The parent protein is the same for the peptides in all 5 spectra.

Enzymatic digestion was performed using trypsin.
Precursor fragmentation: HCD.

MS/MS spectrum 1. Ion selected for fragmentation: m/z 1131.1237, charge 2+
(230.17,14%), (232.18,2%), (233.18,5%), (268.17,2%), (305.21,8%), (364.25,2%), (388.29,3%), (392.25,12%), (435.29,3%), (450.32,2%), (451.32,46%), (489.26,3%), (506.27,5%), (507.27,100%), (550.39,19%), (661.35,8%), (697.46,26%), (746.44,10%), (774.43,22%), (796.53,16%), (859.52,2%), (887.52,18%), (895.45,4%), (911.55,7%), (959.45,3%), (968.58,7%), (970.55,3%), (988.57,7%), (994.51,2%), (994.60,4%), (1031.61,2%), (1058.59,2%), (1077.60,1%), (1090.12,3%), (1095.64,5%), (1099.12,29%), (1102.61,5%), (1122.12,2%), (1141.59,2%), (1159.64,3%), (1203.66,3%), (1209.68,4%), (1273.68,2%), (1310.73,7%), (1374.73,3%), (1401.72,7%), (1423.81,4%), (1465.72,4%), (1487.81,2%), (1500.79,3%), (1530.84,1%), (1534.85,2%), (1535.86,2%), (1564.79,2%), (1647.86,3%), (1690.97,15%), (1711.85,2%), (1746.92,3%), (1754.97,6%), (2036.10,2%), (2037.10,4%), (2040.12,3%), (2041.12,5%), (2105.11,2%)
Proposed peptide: [TMTpro]-SDPGLLTNTM[Oxidation]DVFVK[TMTpro]
Match probability: 99%
Peak labels:
(230.17,14%) (none), (232.18,2%) (none), (233.18,5%) (none), (268.17,2%) (PGL internal), (305.21,8%) (cleaved tag), (364.25,2%) (a1), (388.29,3%) (none), (392.25,12%) (b1), (435.29,3%) (none), (450.32,2%) (none), (451.32,46%) (y1), (489.26,3%) (b2-H2O), (506.27,5%) (none), (507.27,100%) (b2), (550.39,19%) (y2), (661.35,8%) (b4), (697.46,26%) (y3), (746.44,10%) (a5), (774.43,22%) (b5), (796.53,16%) (y4), (859.52,2%) (a6), (887.52,18%) (b6), (895.45,4%) (none), (911.55,7%) (y5), (959.45,3%) (none), (968.58,7%) (none), (970.55,3%) (b7-H2O), (988.57,7%) (b7), (994.51,2%) (none), (994.60,4%) (none), (1031.61,2%) (none), (1058.59,2%) (y6), (1077.60,1%) (none), (1090.12,3%) (none), (1095.64,5%) (y7-CH4SO), (1099.12,29%) (prec-CH4SO²⁺), (1102.61,5%) (b8), (1122.12,2%) (prec-H2O²⁺), (1141.59,2%) (none), (1159.64,3%) (y7), (1203.66,3%) (b9), (1209.68,4%) (y8-CH4SO), (1273.68,2%) (y8), (1310.73,7%) (y9-CH4SO), (1374.73,3%) (y9), (1401.72,7%) (b11-CH4SO), (1423.81,4%) (y10-CH4SO), (1465.72,4%) (b11), (1487.81,2%) (y10), (1500.79,3%) (b12-CH4SO), (1530.84,1%) (none), (1534.85,2%) (none), (1535.86,2%) (none), (1564.79,2%) (b12), (1647.86,3%) (b13-CH4SO), (1690.97,15%) (y13-CH4SO), (1711.85,2%) (b13), (1746.92,3%) (b14-CH4SO), (1754.97,6%) (y13), (2036.10,2%) (none), (2037.10,4%) (none), (2040.12,3%) (none), (2041.12,5%) (none), (2105.11,2%) (none)

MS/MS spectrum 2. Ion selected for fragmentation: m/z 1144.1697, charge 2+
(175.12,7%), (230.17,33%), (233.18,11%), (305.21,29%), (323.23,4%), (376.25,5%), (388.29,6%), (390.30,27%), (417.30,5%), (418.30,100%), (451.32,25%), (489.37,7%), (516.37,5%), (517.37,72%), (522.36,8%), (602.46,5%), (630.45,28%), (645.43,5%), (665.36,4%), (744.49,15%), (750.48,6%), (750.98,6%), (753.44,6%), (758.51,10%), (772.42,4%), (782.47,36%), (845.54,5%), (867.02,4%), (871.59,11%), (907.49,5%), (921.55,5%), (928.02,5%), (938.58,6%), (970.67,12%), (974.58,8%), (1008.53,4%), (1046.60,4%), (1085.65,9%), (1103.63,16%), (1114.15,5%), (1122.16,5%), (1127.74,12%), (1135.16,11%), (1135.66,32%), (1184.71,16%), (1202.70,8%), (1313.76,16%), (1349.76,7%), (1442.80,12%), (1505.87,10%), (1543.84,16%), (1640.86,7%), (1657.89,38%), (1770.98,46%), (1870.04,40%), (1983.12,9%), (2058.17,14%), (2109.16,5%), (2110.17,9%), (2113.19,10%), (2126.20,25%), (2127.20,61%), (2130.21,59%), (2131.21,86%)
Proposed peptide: [TMTpro]-LVINTEEVFRPYAK[TMTpro]
Match probability: 99%
Peak labels:
(175.12,7%) (none), (230.17,33%) (none), (233.18,11%) (none), (305.21,29%) (cleaved tag), (323.23,4%) (none), (376.25,5%) (none), (388.29,6%) (none), (390.30,27%) (a1), (417.30,5%) (none), (418.30,100%) (b1), (451.32,25%) (y1), (489.37,7%) (a2), (516.37,5%) (none), (517.37,72%) (b2), (522.36,8%) (y2), (602.46,5%) (a3), (630.45,28%) (b3), (645.43,5%) (none), (665.36,4%) (none), (744.49,15%) (b4), (750.48,6%) (none), (750.98,6%) (none), (753.44,6%) (b10²⁺), (758.51,10%) (none), (772.42,4%) (y10²⁺), (782.47,36%) (y4), (845.54,5%) (b5), (867.02,4%) (none), (871.59,11%) (none), (907.49,5%) (none), (921.55,5%) (y5-NH3), (928.02,5%) (none), (938.58,6%) (y5), (970.67,12%) (none), (974.58,8%) (b6), (1008.53,4%) (none), (1046.60,4%) (none), (1085.65,9%) (y6), (1103.63,16%) (b7), (1114.15,5%) (none), (1122.16,5%) (none), (1127.74,12%) (none), (1135.16,11%) (prec-H2O²⁺), (1135.66,32%) (prec-NH3²⁺), (1184.71,16%) (y7), (1202.70,8%) (b8), (1313.76,16%) (y8), (1349.76,7%) (b9), (1442.80,12%) (y9), (1505.87,10%) (b10), (1543.84,16%) (y10), (1640.86,7%) (y11-NH3), (1657.89,38%) (y11), (1770.98,46%) (y12), (1870.04,40%) (y13), (1983.12,9%) (none), (2058.17,14%) (none), (2109.16,5%) (none), (2110.17,9%) (none), (2113.19,10%) (none), (2126.20,25%) (none), (2127.20,61%) (none), (2130.21,59%) (none), (2131.21,86%) (none)

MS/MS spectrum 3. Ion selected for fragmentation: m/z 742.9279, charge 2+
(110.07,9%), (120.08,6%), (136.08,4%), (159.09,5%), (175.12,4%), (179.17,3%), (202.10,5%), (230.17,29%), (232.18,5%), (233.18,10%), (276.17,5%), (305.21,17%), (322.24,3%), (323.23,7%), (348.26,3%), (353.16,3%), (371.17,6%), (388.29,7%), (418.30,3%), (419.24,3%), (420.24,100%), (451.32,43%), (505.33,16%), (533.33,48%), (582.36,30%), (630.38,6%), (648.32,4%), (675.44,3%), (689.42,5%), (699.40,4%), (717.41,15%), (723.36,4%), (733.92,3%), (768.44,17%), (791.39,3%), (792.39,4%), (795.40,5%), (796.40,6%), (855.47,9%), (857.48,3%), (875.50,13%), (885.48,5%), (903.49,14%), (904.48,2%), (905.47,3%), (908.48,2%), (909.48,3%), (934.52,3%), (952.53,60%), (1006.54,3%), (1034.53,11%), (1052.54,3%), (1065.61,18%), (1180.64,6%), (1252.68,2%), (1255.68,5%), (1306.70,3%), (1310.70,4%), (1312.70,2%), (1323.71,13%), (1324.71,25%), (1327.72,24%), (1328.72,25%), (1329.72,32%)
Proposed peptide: [TMTpro]-DLPSWMK[TMTpro]
Match probability: 99%
Peak labels:
(110.07,9%) (none), (120.08,6%) (none), (136.08,4%) (none), (159.09,5%) (immonium W), (175.12,4%) (none), (179.17,3%) (none), (202.10,5%) (none), (230.17,29%) (none), (232.18,5%) (none), (233.18,10%) (none), (276.17,5%) (none), (305.21,17%) (cleaved tag), (322.24,3%) (none), (323.23,7%) (none), (348.26,3%) (none), (353.16,3%) (PSW-H2O internal), (371.17,6%) (PSW internal), (388.29,7%) (none), (418.30,3%) (none), (419.24,3%) (y4-H2O²⁺), (420.24,100%) (b1), (451.32,43%) (y1), (505.33,16%) (a2), (533.33,48%) (b2), (582.36,30%) (y2), (630.38,6%) (b3), (648.32,4%) (none), (675.44,3%) (none), (689.42,5%) (a4), (699.40,4%) (b4-H2O), (717.41,15%) (b4), (723.36,4%) (none), (733.92,3%) (prec-H2O²⁺), (768.44,17%) (y3), (791.39,3%) (none), (792.39,4%) (none), (795.40,5%) (none), (796.40,6%) (none), (855.47,9%) (y4), (857.48,3%) (none), (875.50,13%) (a5), (885.48,5%) (b5-H2O), (903.49,14%) (b5), (904.48,2%) (none), (905.47,3%) (none), (908.48,2%) (none), (909.48,3%) (none), (934.52,3%) (y5-H2O), (952.53,60%) (y5), (1006.54,3%) (a6), (1034.53,11%) (b6), (1052.54,3%) (none), (1065.61,18%) (y6), (1180.64,6%) (none), (1252.68,2%) (none), (1255.68,5%) (none), (1306.70,3%) (none), (1310.70,4%) (none), (1312.70,2%) (none), (1323.71,13%) (none), (1324.71,25%) (none), (1327.72,24%) (none), (1328.72,25%) (none), (1329.72,32%) (none)

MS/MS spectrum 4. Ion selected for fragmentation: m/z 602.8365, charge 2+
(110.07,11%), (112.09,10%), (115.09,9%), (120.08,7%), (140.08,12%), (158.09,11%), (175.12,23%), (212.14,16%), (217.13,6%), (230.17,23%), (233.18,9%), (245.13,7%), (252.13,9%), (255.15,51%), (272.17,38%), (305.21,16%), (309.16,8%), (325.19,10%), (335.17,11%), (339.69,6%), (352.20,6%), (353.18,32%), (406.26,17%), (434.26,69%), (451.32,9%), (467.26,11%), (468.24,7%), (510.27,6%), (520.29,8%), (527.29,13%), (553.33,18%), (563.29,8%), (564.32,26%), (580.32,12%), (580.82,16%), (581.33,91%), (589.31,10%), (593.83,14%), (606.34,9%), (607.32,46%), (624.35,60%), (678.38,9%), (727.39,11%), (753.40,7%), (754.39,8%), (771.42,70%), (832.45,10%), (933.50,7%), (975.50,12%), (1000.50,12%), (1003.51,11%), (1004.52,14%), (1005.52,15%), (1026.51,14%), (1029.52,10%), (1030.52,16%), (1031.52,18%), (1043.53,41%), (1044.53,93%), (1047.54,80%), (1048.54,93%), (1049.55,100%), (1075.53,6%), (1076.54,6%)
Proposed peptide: [TMTpro]-EFPPGTPR
Match probability: 99%
Peak labels:
(110.07,11%) (none), (112.09,10%) (immonium R-NH3), (115.09,9%) (none), (120.08,7%) (immonium F), (140.08,12%) (none), (158.09,11%) (y1-NH3), (175.12,23%) (y1), (212.14,16%) (none), (217.13,6%) (FP-CO internal), (230.17,23%) (none), (233.18,9%) (none), (245.13,7%) (FP internal), (252.13,9%) (PPG internal), (255.15,51%) (y2-NH3), (272.17,38%) (y2), (305.21,16%) (cleaved tag), (309.16,8%) (none), (325.19,10%) (none), (335.17,11%) (none), (339.69,6%) (none), (352.20,6%) (none), (353.18,32%) (PPGT internal), (406.26,17%) (a1), (434.26,69%) (b1), (451.32,9%) (none), (467.26,11%) (none), (468.24,7%) (none), (510.27,6%) (y5-NH3), (520.29,8%) (none), (527.29,13%) (y5), (553.33,18%) (a2), (563.29,8%) (none), (564.32,26%) (none), (580.32,12%) (none), (580.82,16%) (none), (581.33,91%) (b2), (589.31,10%) (none), (593.83,14%) (prec-H2O²⁺), (606.34,9%) (y6-H2O), (607.32,46%) (y6-NH3), (624.35,60%) (y6), (678.38,9%) (b3), (727.39,11%) (none), (753.40,7%) (y7-H2O), (754.39,8%) (y7-NH3), (771.42,70%) (y7), (832.45,10%) (b5), (933.50,7%) (b6), (975.50,12%) (none), (1000.50,12%) (none), (1003.51,11%) (none), (1004.52,14%) (none), (1005.52,15%) (none), (1026.51,14%) (none), (1029.52,10%) (none), (1030.52,16%) (none), (1031.52,18%) (none), (1043.53,41%) (none), (1044.53,93%) (none), (1047.54,80%) (none), (1048.54,93%) (none), (1049.55,100%) (none), (1075.53,6%) (none), (1076.54,6%) (none)

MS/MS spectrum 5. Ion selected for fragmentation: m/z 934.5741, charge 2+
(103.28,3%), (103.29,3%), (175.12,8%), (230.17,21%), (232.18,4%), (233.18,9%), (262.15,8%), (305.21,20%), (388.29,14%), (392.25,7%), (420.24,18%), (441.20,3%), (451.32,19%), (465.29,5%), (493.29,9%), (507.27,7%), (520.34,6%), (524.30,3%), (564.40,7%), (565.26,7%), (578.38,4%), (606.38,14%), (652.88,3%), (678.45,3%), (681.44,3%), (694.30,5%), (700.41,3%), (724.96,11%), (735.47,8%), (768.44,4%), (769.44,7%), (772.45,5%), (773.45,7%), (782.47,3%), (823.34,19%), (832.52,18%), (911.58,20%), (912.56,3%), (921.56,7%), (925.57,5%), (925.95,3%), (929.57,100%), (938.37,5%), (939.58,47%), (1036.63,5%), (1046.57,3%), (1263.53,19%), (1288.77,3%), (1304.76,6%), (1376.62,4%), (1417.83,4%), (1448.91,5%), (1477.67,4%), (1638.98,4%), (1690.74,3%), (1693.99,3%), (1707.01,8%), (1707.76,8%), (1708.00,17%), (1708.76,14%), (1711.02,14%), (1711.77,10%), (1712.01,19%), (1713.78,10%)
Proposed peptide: [TMTpro]-DSK[TMTpro]PPGNLK[TMTpro]
Match probability: 99%
Peak labels:
(103.28,3%) (none), (103.29,3%) (none), (175.12,8%) (none), (230.17,21%) (none), (232.18,4%) (none), (233.18,9%) (none), (262.15,8%) (none), (305.21,20%) (cleaved tag), (388.29,14%) (none), (392.25,7%) (a1), (420.24,18%) (b1), (441.20,3%) (none), (451.32,19%) (y1), (465.29,5%) (y6²⁺), (493.29,9%) (none), (507.27,7%) (b2), (520.34,6%) (SK[TMTpro] internal), (524.30,3%) (none), (564.40,7%) (y2), (565.26,7%) (none), (578.38,4%) (none), (606.38,14%) (none), (652.88,3%) (b7²⁺), (678.45,3%) (y3), (681.44,3%) (y7²⁺), (694.30,5%) (none), (700.41,3%) (b8-H2O²⁺), (724.96,11%) (y8²⁺), (735.47,8%) (y4), (768.44,4%) (none), (769.44,7%) (none), (772.45,5%) (none), (773.45,7%) (none), (782.47,3%) (none), (823.34,19%) (none), (832.52,18%) (y5), (911.58,20%) (a3), (912.56,3%) (none), (921.56,7%) (b3-H2O), (925.57,5%) (prec-H2O²⁺), (925.95,3%) (none), (929.57,100%) (y6), (938.37,5%) (none), (939.58,47%) (b3), (1036.63,5%) (b4), (1046.57,3%) (none), (1263.53,19%) (none), (1288.77,3%) (none), (1304.76,6%) (b7), (1376.62,4%) (none), (1417.83,4%) (b8), (1448.91,5%) (y8), (1477.67,4%) (none), (1638.98,4%) (none), (1690.74,3%) (none), (1693.99,3%) (none), (1707.01,8%) (none), (1707.76,8%) (none), (1708.00,17%) (none), (1708.76,14%) (none), (1711.02,14%) (none), (1711.77,10%) (none), (1712.01,19%) (none), (1713.78,10%) (none)

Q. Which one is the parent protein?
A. DNA-dependent protein kinase catalytic subunit (PRKDC, P78527, Homo sapiens).